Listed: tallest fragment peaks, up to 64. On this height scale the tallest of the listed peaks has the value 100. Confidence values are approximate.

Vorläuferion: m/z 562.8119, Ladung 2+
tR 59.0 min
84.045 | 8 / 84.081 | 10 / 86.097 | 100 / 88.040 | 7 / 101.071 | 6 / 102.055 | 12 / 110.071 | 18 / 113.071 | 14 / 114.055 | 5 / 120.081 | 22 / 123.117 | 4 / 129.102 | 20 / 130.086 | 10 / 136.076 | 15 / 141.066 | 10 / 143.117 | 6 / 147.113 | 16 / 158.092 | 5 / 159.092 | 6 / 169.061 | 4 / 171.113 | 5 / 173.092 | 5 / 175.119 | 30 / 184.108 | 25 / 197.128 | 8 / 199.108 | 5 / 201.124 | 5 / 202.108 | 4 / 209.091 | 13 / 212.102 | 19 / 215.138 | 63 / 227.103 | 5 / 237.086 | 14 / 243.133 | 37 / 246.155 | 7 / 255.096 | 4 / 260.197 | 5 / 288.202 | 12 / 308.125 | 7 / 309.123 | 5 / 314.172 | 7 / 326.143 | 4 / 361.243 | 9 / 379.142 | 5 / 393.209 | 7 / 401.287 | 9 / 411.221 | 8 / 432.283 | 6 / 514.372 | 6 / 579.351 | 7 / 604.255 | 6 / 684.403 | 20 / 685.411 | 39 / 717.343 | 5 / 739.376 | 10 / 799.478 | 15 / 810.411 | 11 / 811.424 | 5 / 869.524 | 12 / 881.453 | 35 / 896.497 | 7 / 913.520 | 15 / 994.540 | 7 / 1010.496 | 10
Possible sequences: {"(+26)-NANNGNLLLR": "85%"}
Bonds covered: 7 of 9 | Species: Mus musculus | Observed mass: 1123.609 Da | Residues the ladder does not order: N4-N6
What each peak is: 175.119 y1; 288.202 y2; 401.287 y3; 514.372 y4; 799.478 y7; 913.520 y8; 141.066 b1; 212.102 b2; 326.143 b3; 158.092 y1-NH3; 896.497 y8-NH3; 113.071 a1; 184.108 a2; 86.097 immonium L/I

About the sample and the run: The sample under study is from Mus musculus. Sample details: strain: C57BL/6; material: jejunum enterocytes. Proteolysis was carried out with trypsin. MS/MS fragmentation: HCD.